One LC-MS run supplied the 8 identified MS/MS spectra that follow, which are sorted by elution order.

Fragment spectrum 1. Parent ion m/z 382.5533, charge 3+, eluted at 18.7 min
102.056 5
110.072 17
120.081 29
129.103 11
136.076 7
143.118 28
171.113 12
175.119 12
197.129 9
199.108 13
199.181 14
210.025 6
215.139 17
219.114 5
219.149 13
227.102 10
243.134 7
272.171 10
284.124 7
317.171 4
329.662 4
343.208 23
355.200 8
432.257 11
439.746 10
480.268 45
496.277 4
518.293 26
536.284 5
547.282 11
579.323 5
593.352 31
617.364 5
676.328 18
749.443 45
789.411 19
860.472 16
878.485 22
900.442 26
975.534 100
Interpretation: VAPEGVIHAPR, probability 0.99
Calculated mass: 1144.6353 Da; Precursor mass error: +2.4 ppm; Protein's organism: Acanthamoeba castellanii
Explained peaks: 102.056 Imm-E, 110.072 Imm-H, 143.118 a2+, 171.113 b2+, 175.119 y1+, 199.108 internal-PE-CO, 227.102 internal-PE, 272.171 y2+, 284.124 internal-PEG, 343.208 y3+, 439.746 y8++, 480.268 y4+, 496.277 internal-PEGVI, 593.352 y5+, 749.443 y7+, 860.472 y8-H2O+, 878.485 y8+, 975.534 y9+

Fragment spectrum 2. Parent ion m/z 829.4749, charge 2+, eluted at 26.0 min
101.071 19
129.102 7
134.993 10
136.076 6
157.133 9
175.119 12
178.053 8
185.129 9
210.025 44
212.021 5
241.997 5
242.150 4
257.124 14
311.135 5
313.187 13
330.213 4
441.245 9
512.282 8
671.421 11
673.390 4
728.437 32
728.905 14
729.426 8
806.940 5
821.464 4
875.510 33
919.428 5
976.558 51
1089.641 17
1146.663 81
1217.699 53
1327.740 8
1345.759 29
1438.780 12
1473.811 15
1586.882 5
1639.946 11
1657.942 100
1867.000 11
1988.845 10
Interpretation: ALQQAGLTFGPASLKR, probability 0.99
Calculated mass: 1656.9311 Da; Precursor mass error: +2.5 ppm; Protein's organism: Acanthamoeba castellanii
Explained peaks: 101.071 Imm-Q, 157.133 a2+, 175.119 y1+, 185.129 b2+, 242.150 internal-LQ, 257.124 internal-QQ, 313.187 b3+, 441.245 b4+, 512.282 b5+, 671.421 y6+, 673.390 y13++, 728.437 y7+, 728.905 y14-NH3++, 875.510 y8+, 976.558 y9+, 1089.641 y10+, 1146.663 y11+, 1217.699 y12+, 1327.740 y13-H2O+, 1345.759 y13+, 1473.811 y14+, 1657.942 parent+

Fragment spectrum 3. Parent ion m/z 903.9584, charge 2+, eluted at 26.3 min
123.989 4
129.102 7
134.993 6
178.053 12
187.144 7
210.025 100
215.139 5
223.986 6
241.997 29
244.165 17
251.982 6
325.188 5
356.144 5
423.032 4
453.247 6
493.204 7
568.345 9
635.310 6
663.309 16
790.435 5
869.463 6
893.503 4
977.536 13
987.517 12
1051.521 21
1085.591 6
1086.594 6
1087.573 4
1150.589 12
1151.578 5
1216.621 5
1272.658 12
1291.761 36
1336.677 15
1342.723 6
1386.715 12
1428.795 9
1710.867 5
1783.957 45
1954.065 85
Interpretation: TLAGGAWVM[Oxidation]NTTAAATVR, probability 0.90
Calculated mass: 1805.9094 Da; Precursor mass error: -4.0 ppm; Protein's organism: Acanthamoeba castellanii
Explained peaks: 187.144 a2+, 215.139 b2+, 325.188 b4-H2O+, 453.247 b6-H2O+, 790.435 y8+, 987.517 y10-CH4SO+, 1051.521 y10+, 1086.594 y11-CH4SO+, 1150.589 y11+, 1336.677 y12+

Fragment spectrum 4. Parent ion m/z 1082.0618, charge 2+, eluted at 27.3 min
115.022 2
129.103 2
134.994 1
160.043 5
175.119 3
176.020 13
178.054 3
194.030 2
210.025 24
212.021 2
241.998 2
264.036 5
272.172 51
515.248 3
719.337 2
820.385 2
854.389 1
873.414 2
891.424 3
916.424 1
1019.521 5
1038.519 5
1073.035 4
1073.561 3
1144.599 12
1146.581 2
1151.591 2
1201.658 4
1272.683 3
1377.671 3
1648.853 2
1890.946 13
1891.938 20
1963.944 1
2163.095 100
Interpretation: KAEADGFTAKPLFLESADPR, probability 0.90
Calculated mass: 2162.1008 Da; Precursor mass error: +3.8 ppm; Protein's organism: Acanthamoeba castellanii
Explained peaks: 175.119 y1+, 272.172 y2+, 515.248 b5+, 719.337 b7+, 820.385 b8+, 873.414 b9-H2O+, 891.424 b9+, 1019.521 b10+, 1073.561 parent-NH3++, 1144.599 y10+, 1272.683 y11+, 1648.853 y15+, 1891.938 b18+

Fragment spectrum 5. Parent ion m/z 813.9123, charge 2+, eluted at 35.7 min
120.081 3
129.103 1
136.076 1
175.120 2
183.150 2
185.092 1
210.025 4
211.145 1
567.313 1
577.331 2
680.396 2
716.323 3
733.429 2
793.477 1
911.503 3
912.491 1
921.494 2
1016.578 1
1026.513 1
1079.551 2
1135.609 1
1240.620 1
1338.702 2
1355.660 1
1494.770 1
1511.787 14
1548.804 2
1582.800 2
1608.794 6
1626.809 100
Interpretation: DRDTLDEFFLLSR, probability 0.90
Calculated mass: 1625.8049 Da; Precursor mass error: +3.1 ppm; Protein's organism: Acanthamoeba castellanii
Explained peaks: 120.081 Imm-F, 175.120 y1+, 716.323 b6+, 911.503 y7+, 1026.513 y8+, 1494.770 y12-NH3+, 1511.787 y12+, 1626.809 parent+

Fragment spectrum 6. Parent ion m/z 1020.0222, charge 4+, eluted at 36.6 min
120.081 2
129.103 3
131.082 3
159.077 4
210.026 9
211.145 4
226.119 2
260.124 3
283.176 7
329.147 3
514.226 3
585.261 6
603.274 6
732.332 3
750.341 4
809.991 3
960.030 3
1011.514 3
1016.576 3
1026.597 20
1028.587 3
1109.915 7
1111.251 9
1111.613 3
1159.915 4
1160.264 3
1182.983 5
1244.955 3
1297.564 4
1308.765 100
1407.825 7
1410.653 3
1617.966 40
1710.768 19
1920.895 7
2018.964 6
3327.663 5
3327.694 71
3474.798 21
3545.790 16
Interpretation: SATSGQAFPQC[Carbamidomethyl]VFDHWQVIQGDPLVPGKPQEIVLATR, probability 0.90
Calculated mass: 4076.0578 Da; Precursor mass error: +0.5 ppm; Protein's organism: Acanthamoeba castellanii
Explained peaks: 120.081 Imm-F, 131.082 a2+, 159.077 b2+, 211.145 internal-PL, 226.119 internal-PQ, 260.124 b3+, 283.176 internal-PGK, 329.147 b4-H2O+, 514.226 b6-H2O+, 585.261 b7-H2O+, 603.274 b7+, 732.332 b8-H2O+, 750.341 b8+, 1026.597 y9+, 1109.915 y29+++, 1308.765 y12+, 1407.825 y13+, 1617.966 y15+, 3474.798 y30+

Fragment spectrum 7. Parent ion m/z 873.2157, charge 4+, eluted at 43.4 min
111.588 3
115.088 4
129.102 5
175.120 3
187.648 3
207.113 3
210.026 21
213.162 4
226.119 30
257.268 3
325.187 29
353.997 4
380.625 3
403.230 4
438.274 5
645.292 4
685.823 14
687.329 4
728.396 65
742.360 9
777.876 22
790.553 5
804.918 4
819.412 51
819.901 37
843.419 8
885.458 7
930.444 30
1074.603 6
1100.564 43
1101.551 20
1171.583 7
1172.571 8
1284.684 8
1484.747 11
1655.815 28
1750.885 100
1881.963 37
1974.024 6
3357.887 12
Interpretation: YAVDPHPHPVDAALATIIPQVLAGLSDPEVEVR, probability 0.90
Calculated mass: 3488.8304 Da; Precursor mass error: +1.0 ppm; Protein's organism: Acanthamoeba castellanii
Explained peaks: 175.120 y1+, 207.113 a2+, 226.119 internal-PQ, 325.187 internal-PQV, 403.230 y3+, 685.823 b13++, 728.396 y6+, 742.360 b14++, 777.876 b15++, 804.918 y15++, 819.412 b16-H2O++, 843.419 y7+, 930.444 y8+, 1100.564 y10+, 1171.583 y11+, 1284.684 y12+, 1655.815 b16+, 1750.885 b17-H2O+, 1881.963 b18+

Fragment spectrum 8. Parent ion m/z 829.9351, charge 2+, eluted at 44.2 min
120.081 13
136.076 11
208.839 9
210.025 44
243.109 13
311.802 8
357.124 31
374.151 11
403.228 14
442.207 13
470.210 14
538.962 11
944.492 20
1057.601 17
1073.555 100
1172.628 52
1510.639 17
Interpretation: QNMLVYLQEFFVK, probability 0.90
Calculated mass: 1657.8538 Da; Precursor mass error: +1.1 ppm; Protein's organism: Acanthamoeba castellanii
Explained peaks: 120.081 Imm-F, 136.076 Imm-Y, 243.109 b2+, 357.124 b3-NH3+, 374.151 b3+, 470.210 b4-NH3+, 1073.555 y8+, 1172.628 y9+

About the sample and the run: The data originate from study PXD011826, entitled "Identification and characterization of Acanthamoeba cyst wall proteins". The biological source of the sample is Acanthamoeba castellanii str. Neff. Cysts bead-beaten, cyst walls purified on Percoll gradient and membrane filtration, reduced, alkylated, trypsin or chymotrypsin digestion; C18 nanoUPLC, 2-40% ACN gradient 40 or 90 min, Q Exactive or Q Exactive HF, data-dependent. Sample conditions: strain: Neff; material: purified mature cyst walls. Proteolysis: trypsin.